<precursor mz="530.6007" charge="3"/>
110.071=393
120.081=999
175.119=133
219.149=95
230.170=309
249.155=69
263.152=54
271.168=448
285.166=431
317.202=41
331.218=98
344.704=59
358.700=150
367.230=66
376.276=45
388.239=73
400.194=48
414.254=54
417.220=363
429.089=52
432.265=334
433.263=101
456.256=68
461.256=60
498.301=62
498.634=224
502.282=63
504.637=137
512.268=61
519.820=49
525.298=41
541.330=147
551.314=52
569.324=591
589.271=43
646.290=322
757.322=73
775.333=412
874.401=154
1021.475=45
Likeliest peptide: (tmt)-TTHFVEGGDAGNR
Match confidence: 0.99
Competing matches: nothing close
Molecular formula: C64[13C]4H105N20[15N]O23; Theoretical neutral mass: 1588.7797 Da; Precursor error: +0.4 ppm; Measured neutral mass: 1588.780 Da
Marked peaks:
120.081	Imm-F
569.324	b3
285.166	b3++
775.333	y8
110.071	Imm-H
417.220	y4
432.265	b2
646.290	y7
230.170	intact tag
874.401	y9
358.700	b4++
541.330	a3
175.119	y1
331.218	b1
757.322	y8-H2O
414.254	b2-H2O
551.314	b3-H2O
400.194	y4-NH3
1021.475	y10
589.271	y6

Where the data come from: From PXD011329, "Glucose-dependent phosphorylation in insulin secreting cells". The sample was taken from Rattus norvegicus. The sample: strain: INS-1E; material: cell lysate; medium: Krebs-Ringer bicarbonate HEPES buffer; extract: TiO2 phosphopeptide-enriched; multiplexed conditions: high glucose 16.7 mM and low glucose 2.5 mM at 5, 30 and 60 min. Digestion of the proteins employed trypsin. Acquisition instrument: LTQ Orbitrap Elite.